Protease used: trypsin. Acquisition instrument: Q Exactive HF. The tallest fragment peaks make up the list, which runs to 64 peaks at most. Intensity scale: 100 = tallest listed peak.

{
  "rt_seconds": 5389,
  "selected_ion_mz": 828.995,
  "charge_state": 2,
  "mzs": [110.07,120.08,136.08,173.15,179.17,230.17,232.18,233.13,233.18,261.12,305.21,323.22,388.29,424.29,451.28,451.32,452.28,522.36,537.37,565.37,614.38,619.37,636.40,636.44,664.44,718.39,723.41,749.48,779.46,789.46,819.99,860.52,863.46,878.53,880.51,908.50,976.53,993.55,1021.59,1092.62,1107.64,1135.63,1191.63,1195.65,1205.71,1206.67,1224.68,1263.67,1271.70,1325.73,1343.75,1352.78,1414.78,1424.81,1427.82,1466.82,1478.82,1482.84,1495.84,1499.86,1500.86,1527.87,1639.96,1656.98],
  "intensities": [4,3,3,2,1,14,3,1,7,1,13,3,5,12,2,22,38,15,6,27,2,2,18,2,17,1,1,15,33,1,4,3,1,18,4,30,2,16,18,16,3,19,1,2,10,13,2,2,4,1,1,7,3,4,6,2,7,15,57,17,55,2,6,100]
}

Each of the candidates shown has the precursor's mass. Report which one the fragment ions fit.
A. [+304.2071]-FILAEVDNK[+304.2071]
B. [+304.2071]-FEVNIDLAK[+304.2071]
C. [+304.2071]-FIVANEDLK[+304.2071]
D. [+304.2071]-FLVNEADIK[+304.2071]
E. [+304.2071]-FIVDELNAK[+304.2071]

(E)

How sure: 99%
Explained peaks:
m/z 120.08: F immonium
m/z 305.21: cleaved tag
m/z 424.29: a1+
m/z 451.32: y1+
m/z 452.28: b1+
m/z 522.36: y2+
m/z 537.37: a2+
m/z 565.37: b2+
m/z 619.37: y3-NH3+
m/z 636.40: y3+
m/z 636.44: a3+
m/z 664.44: b3+
m/z 749.48: y4+
m/z 779.46: b4+
m/z 819.99: precursor-H2O++
m/z 860.52: y5-H2O+
m/z 878.53: y5+
m/z 880.51: a5+
m/z 908.50: b5+
m/z 976.53: y6-NH3+
m/z 993.55: y6+
m/z 1021.59: b6+
m/z 1092.62: y7+
m/z 1107.64: a7+
m/z 1135.63: b7+
m/z 1205.71: y8+
m/z 1206.67: b8+
m/z 1656.98: precursor+